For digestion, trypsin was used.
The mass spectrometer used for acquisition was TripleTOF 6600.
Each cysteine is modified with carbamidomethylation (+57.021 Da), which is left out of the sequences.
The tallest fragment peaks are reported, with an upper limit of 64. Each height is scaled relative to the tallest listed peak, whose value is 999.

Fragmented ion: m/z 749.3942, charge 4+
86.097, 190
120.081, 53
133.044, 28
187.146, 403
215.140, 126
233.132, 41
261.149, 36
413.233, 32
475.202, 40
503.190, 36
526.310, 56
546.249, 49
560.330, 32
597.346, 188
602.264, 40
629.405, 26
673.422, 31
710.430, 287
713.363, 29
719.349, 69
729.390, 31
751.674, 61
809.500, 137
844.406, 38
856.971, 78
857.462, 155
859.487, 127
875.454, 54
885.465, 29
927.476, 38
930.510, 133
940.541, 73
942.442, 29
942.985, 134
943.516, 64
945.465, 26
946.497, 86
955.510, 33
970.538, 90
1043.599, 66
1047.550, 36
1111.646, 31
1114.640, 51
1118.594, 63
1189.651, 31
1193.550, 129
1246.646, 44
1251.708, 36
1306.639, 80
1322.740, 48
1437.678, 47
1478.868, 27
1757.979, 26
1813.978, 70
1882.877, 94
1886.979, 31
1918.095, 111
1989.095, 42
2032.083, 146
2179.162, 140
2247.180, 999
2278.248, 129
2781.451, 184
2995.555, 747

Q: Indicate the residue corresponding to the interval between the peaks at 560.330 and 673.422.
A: Gap of 113.092 observed, consistent with residue mass 113.084 for leucine or isoleucine (L/I).

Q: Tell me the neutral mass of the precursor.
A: The m/z less the proton mass (1.00728), all multiplied by 4, is 2993.548 Da.

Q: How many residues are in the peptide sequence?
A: 30 residues long.

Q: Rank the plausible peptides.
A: TLGACDVVFFATPHGVAHALAGELLAAGTK 99%

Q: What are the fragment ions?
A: y6 at 560.330, y7 +L at 673.422, y9 +GE at 859.487, y10 +A at 930.510, y11 +L at 1043.599, y12 +A at 1114.640, y13 +H at 1251.708, y14 +A at 1322.740, y18^2 at 856.971, y19 +T at 1813.978, y21 +FA at 2032.083, y22 +F at 2179.162, y23 +V at 2278.248, y25^2 +DV at 1246.646, y28^3 +GAC at 927.476, b2 +TL at 215.140, b9-H2O at 945.465, a2 at 187.146, L/I immonium at 86.097, F immonium at 120.081, C(cam) immonium at 133.044

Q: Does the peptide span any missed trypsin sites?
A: Zero missed sites.

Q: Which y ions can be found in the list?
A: y6, y7, y9, y10, y11, y12, y13, y14, y18, y19, y21, y22, y23, y25 and y28.